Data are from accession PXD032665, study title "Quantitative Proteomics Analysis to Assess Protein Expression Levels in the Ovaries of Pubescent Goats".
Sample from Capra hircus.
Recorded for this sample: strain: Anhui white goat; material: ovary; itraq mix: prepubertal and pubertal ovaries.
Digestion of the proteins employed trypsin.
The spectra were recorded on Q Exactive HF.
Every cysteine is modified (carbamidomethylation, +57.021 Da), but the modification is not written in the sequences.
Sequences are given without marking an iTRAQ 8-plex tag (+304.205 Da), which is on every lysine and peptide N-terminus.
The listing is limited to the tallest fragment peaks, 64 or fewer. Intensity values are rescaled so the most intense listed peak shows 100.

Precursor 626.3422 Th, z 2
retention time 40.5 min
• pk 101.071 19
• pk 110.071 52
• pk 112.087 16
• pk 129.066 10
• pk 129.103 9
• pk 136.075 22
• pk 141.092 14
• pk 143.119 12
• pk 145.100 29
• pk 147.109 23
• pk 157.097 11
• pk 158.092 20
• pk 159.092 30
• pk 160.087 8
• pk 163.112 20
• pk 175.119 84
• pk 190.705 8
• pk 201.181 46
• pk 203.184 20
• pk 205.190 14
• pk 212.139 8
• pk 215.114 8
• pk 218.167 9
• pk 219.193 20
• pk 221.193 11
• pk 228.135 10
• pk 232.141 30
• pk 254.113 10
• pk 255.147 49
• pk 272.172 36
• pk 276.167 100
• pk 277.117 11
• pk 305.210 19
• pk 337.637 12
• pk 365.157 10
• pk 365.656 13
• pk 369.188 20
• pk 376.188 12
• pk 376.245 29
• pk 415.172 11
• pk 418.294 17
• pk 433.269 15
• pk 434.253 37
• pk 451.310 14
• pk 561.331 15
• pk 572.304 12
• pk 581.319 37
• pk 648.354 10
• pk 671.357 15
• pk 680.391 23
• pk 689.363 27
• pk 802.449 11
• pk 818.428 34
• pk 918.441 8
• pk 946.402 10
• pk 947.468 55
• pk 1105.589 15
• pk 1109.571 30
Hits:
#1 EFVWNPR 95%
Calculated monoisotopic mass: 1250.6715 Da
Precursor mass error: -1.3 ppm
Matched intensity: 34%
Cleavages seen: 5 of 6
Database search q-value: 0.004
Peaks accounted for: imm(R-17) = 112.087 | y1-17 = 158.092 | imm(W) = 159.092 | y1 = 175.119 | y2-17 = 255.147 | y2 = 272.172 | whole tag = 305.210 | y3-17 = 369.188 | b1 = 434.253 | y4 = 572.304 | b2 = 581.319 | y5 = 671.357 | b3 = 680.391 | y6 = 818.428